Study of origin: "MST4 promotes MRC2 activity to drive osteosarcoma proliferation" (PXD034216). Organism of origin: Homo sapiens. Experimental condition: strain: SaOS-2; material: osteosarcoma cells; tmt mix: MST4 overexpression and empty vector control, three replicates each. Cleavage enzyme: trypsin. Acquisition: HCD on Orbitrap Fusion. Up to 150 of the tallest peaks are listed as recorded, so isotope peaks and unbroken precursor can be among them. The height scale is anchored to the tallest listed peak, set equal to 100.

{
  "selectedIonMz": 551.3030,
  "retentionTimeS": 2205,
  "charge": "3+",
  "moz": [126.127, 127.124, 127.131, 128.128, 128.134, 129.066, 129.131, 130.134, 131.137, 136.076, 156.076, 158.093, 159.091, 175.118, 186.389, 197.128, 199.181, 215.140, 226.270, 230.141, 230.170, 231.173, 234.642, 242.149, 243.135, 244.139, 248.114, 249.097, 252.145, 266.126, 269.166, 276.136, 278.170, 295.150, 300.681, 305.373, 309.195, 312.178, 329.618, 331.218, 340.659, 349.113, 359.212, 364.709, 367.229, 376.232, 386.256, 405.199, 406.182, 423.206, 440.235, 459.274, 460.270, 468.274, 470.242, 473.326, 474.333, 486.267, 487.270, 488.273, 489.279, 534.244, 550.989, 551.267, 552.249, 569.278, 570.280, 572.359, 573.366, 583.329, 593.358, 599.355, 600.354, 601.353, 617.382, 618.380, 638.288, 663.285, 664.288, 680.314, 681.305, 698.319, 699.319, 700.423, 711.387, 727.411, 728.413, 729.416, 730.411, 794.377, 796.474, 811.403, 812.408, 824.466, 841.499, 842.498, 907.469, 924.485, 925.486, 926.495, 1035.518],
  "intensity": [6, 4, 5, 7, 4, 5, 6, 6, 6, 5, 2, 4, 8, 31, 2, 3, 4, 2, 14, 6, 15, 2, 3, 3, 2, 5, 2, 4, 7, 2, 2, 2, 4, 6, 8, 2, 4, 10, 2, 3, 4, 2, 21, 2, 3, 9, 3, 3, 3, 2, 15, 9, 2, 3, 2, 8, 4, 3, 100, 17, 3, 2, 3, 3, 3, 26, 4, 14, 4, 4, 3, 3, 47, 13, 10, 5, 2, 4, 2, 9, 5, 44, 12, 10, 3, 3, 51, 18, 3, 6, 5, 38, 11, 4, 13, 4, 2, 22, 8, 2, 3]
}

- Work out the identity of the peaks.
  175.118 [y1], 312.178 [y2], 440.235 [y3], 569.278 [y4], 698.319 [y5], 811.403 [y6], 924.485 [y7], 359.212 [b1], 487.270 [b2], 600.354 [b3], 728.413 [b4], 841.499 [b5], 158.093 [y1-NH3], 295.150 [y2-NH3], 423.206 [y3-NH3], 551.267 [y4-H2O], 276.136 [y4-H2O++], 680.314 [y5-H2O], 340.659 [y5-H2O++], 794.377 [y6-NH3], 907.469 [y7-NH3], 1035.518 [y8-NH3], 470.242 [b2-NH3], 711.387 [b4-NH3], 824.466 [b5-NH3], 331.218 [a1], 459.274 [a2], 572.359 [a3], 215.140 [internal-LE-CO], 242.149 [internal-QL], 243.135 [internal-LE], 266.126 [internal-QH], 230.170 [intact tag], 126.127 [reporter], 127.124 [reporter], 127.131 [reporter], 128.128 [reporter], 128.134 [reporter], 129.131 [reporter], 130.134 [reporter], 131.137 [reporter], 231.173 [intact tag M+1], 488.273 [b2 M+1], 489.279 [b2 M+2], 570.280 [y4 M+1], 573.366 [a3 M+1], 601.353 [b3 M+1], 699.319 [y5 M+1], 729.416 [b4 M+1], 812.408 [y6 M+1], 842.498 [b5 M+1], 925.486 [y7 M+1], 926.495 [y7 M+2]

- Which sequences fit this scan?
  (+229.16)-EQLQLLEEQHR
Estimated probability: 0.99
Alternatives: none close

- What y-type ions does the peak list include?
  y1, y2, y3, y4, y5, y6 and y7.

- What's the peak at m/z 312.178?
  m/z 312.178: y2, the last 2 residues (HR), charge 1+.

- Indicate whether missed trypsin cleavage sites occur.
  No missed cleavages.

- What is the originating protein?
  Plectin (PLEC, Q15149), residues 2733 to 2743.